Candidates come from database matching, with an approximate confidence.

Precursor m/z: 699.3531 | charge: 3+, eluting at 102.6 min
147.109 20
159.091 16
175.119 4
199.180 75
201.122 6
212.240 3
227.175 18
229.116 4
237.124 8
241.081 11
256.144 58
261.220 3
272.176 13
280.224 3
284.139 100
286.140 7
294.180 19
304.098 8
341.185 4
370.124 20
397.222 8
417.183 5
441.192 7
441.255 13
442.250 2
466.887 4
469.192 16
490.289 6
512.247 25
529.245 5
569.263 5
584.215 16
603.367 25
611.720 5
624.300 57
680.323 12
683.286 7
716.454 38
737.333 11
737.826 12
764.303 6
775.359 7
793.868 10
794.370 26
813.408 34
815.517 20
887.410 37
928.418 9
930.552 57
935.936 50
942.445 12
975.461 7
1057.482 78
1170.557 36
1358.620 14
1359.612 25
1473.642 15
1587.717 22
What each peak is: [(147.109, "y1"), (294.180, "y2"), (441.255, "y3"), (813.408, "y6"), (942.445, "y7"), (1057.482, "y8"), (529.245, "y8^2+"), (1170.557, "y9"), (1358.620, "y11"), (1473.642, "y12"), (737.333, "y12^2+"), (793.868, "y13^2+"), (227.175, "b2"), (975.461, "b16^2+"), (341.185, "y5-NH3^2+"), (199.180, "a2"), (286.140, "int(LDG)"), (397.222, "int(LPW)"), (512.247, "int(PWLD)"), (569.263, "int(PWLDG)"), (159.091, "imm. W")]
Suggested sequence: LLPWLDGMLDEDEKFFK
Estimated probability: 99%
Mods: none
Theoretical neutral mass: 2095.0336 Da
Precursor error: +1.8 ppm
Residues the ladder does not order: P3-W4, G7-M8, D12-K14

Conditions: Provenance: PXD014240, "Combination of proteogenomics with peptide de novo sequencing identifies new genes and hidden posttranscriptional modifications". Sample source (organism): Sordaria macrospora. Conditions of this sample: strain: R19027 (wild type); genotype: wild type; genome: PRJNA391581; material: mycelium; time: 7 days; medium: BMM liquid medium; method: trypsin digestion, pH 8. Protease: trypsin.